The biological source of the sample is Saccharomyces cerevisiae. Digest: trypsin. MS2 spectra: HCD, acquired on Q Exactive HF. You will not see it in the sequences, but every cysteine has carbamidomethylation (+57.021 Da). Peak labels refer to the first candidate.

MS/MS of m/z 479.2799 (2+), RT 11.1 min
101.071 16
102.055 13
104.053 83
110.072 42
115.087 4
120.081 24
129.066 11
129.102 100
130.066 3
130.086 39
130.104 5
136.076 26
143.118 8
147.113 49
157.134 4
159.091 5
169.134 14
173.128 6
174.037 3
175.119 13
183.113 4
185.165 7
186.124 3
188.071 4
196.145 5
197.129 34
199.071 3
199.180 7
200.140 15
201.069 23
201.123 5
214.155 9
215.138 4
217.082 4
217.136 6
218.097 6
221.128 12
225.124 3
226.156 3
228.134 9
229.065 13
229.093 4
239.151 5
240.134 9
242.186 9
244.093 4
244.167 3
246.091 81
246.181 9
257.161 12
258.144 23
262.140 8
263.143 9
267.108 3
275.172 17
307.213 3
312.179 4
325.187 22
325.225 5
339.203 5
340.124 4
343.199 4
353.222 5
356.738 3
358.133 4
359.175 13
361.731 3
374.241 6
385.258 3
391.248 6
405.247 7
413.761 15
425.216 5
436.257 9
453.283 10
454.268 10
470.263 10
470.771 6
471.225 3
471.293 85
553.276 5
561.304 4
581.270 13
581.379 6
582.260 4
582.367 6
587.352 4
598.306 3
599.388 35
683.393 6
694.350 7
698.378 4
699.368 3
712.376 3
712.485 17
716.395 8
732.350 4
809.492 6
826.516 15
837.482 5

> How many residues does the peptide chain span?
The peptide has 8 residues.

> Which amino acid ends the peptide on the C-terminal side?
Lysine (K).

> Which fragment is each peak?
y1-H2O at 129.102, y4 at 471.293, immonium M at 104.053, b2 at 246.091, y1 at 147.113, y1-NH3 at 130.086, y5 at 599.388, internal-PV at 197.129, y2-NH3 at 258.144, internal-PVQ at 325.187, y2 at 275.172, immonium Q at 101.071, y7++ at 413.761, internal-NI-CO at 200.140, y7 at 826.516, internal-PV-CO at 169.134, b2-NH3 at 229.065, b3 at 359.175, y2-H2O at 257.161, y4-H2O at 453.283, y4-NH3 at 454.268, internal-NI at 228.134, internal-IK at 242.186, y7-NH3++ at 405.247, y3 at 374.241, a2 at 218.097, precursor-NH3++ at 470.771, b6 at 683.393, y7-NH3 at 809.492, y5-NH3 at 582.367, internal-KPV at 325.225, y1-H2O isotope at 130.104, y6++ at 356.738, internal-KP at 226.156

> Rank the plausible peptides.
MNIKPVQK 99%

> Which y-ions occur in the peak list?
y1, y2, y3, y4, y5, y6 and y7.

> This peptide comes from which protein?
Small ribosomal subunit protein uS5 (RPS2, P25443), residues 81 to 88.